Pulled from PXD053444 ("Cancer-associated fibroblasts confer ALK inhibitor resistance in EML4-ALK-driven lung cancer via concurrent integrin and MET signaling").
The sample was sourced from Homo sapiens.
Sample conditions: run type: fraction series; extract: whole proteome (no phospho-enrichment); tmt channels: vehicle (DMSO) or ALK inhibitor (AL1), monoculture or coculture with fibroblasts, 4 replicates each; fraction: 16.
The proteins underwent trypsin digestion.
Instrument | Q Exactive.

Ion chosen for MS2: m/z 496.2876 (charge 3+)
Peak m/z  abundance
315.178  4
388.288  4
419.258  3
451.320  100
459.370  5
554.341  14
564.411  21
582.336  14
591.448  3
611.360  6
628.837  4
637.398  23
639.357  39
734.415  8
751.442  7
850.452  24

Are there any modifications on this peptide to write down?
Yes. On the peptide: a TMTpro tag on K11.

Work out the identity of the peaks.
315.178 = b3, 451.320 = y1, 554.341 = a6, 582.336 = b6, 611.360 = a7, 637.398 = y2, 639.357 = b7, 734.415 = y3-17, 751.442 = y3, 850.452 = b9

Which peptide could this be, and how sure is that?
{"TGRGPLGPNWK[+304.2071]": "near certain, 99%"}